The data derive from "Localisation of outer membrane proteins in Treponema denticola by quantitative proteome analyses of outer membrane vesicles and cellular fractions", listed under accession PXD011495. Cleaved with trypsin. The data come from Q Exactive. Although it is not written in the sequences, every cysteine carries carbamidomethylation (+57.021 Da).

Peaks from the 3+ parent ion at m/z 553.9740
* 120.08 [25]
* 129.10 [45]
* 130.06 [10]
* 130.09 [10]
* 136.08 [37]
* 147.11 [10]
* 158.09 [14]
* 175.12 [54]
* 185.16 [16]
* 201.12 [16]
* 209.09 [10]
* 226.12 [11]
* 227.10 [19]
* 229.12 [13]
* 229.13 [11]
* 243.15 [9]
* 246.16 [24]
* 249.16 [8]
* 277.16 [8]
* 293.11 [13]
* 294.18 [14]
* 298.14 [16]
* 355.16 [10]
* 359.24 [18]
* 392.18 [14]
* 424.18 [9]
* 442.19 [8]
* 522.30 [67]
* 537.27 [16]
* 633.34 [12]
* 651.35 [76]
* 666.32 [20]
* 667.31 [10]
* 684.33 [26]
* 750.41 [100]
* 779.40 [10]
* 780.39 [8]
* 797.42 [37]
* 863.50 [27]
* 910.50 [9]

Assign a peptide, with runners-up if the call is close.
NKPEAGSLIVEYLAR - 98%

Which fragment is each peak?
* 175.12 = y1 +R
* 246.16 = y2 +A
* 359.24 = y3 +L
* 522.30 = y4 +Y
* 651.35 = y5 +E
* 750.41 = y6 +V
* 863.50 = y7 +I
* 243.15 = b2 +NK
* 684.33 = b7
* 797.42 = b8 +L
* 910.50 = b9 +I
* 158.09 = y1-17
* 229.13 = y2-17
* 633.34 = y5-18
* 226.12 = b2-17
* 666.32 = b7-18
* 667.31 = b7-17
* 779.40 = b8-18
* 780.39 = b8-17
* 201.12 = internal-SL
* 209.09 = internal-PE-18
* 227.10 = internal-PE
* 229.12 = internal-VE
* 249.16 = internal-YL-28
* 277.16 = internal-YL
* 293.11 = internal-EY
* 298.14 = internal-PEA
* 355.16 = internal-PEAG
* 392.18 = internal-VEY
* 442.19 = internal-PEAGS
* 136.08 = imm. Y

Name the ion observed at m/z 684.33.
m/z 684.33 is labelled b7, which refers to the first 7 residues (NKPEAGS), charge 1+.

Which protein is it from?
Uncharacterized protein (TDE_0528, Q73QB5), residues 143 to 157.

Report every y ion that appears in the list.
y1, y2, y3, y4, y5, y6 and y7.